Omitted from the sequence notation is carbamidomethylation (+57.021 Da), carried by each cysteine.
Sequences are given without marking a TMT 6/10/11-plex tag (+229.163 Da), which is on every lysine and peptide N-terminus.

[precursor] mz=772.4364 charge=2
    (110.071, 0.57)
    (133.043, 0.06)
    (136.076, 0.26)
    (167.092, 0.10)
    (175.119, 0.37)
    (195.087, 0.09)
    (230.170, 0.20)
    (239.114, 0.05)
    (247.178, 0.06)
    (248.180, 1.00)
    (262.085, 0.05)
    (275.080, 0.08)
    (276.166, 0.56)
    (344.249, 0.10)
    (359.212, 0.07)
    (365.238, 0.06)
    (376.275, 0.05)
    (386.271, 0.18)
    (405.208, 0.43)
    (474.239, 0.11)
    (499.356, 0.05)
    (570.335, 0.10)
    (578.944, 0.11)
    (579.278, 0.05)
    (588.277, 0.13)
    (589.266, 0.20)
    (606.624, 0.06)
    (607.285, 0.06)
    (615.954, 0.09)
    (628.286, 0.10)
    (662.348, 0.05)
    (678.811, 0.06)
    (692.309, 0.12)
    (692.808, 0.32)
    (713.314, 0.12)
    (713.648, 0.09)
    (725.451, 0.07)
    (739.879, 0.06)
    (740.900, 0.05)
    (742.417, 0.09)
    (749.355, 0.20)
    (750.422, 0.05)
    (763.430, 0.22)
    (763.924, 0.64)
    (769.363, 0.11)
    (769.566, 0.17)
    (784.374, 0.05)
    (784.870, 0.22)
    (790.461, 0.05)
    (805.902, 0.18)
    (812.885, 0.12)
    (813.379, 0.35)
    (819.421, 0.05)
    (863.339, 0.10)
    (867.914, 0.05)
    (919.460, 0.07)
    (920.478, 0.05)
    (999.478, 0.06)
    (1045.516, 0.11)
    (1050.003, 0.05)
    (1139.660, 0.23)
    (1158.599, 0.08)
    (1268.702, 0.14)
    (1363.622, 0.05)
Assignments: y1 = 175.119 | whole tag = 230.170 | y2 = 276.166 | b1 = 386.271 | y3 = 405.208 | b2 = 499.356 | b8^2 = 570.335 | b4 = 725.451 | parent-H2O^2 = 763.430 | parent-NH3^2 = 763.924 | y7 = 819.421 | y9 = 1045.516 | b8 = 1139.660 | y10 = 1158.599 | b9 = 1268.702
Best match: RIPEISVDETR
Confidence: almost certain, 99%
Competing matches: none found
Mods: only the fixed ones
Formula: C63[13C]4H115N18[15N]O22
Bond coverage: 6 of 10
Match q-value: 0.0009
Protein: DUF2336 domain-containing protein (E8L03_01560, A0ABX6NDM9)
Residues: 240-250
Taxon: Oceanidesulfovibrio marinus
Precursor neutral mass: 1542.858 Da

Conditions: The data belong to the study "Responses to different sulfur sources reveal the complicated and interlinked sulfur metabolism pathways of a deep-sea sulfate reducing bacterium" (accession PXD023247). Sample: Oceanidesulfovibrio marinus. The sample: run type: fraction series; strain: CS1; material: cells. Cleavage enzyme: trypsin. Instrument used: Q Exactive Plus. Fragmentation used: HCD.